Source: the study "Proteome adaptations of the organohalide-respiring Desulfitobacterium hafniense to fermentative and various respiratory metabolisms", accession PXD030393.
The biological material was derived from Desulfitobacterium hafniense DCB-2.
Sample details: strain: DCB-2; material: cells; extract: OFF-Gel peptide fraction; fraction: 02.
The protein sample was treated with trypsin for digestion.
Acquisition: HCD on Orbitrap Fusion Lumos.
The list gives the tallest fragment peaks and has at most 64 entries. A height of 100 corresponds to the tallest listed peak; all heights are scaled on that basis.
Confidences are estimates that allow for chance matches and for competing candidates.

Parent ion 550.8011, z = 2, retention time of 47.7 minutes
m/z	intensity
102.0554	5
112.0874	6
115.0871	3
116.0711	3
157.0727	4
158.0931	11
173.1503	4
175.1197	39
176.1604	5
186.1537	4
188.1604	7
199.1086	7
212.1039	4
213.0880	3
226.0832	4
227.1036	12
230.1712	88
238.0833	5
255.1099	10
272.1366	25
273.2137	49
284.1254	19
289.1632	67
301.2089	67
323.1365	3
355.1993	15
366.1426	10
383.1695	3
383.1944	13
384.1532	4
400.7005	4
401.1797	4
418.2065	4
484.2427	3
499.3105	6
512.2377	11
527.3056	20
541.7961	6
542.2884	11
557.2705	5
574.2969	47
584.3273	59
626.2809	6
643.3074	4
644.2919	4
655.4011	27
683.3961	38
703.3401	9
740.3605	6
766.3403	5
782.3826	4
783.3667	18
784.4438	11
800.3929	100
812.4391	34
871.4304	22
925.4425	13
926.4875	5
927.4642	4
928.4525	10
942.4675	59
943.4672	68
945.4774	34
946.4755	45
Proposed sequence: (+229.16)-APEGVENR
Assignment confidence: very high
Other candidates: n/a
Mods: a TMT 6/10/11-plex tag on the N-terminus
Formula: C43[13C]4H78N13[15N]O16
Monoisotopic mass: 1099.5825 Da
Matched intensity: 70%
Bonds covered: 7 of 7
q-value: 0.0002
Neutral mass: 1099.588 Da
Ions assigned: E immonium = 102.0554, R-NH3 immonium = 112.0874, y1-NH3 = 158.0931, y1 = 175.1197, internal PE-CO = 199.1086, internal PE = 227.1036, cleaved tag = 230.1712, y2-NH3 = 272.1366, a1 = 273.2137, internal PEG = 284.1254, y2 = 289.1632, b1 = 301.2089, internal PEGV = 383.1944, y7²⁺ = 400.7005, y3-NH3 = 401.1797, y3 = 418.2065, a3 = 499.3105, internal PEGVE = 512.2377, b3 = 527.3056, prec-H2O²⁺ = 541.7961, prec-NH3²⁺ = 542.2884, y5-NH3 = 557.2705, y5 = 574.2969, b4 = 584.3273, internal PEGVEN = 626.2809, a5 = 655.4011, b5 = 683.3961, y6 = 703.3401, y7-H2O = 782.3826, y7-NH3 = 783.3667, a6 = 784.4438, y7 = 800.3929, b6 = 812.4391, b7 = 926.4875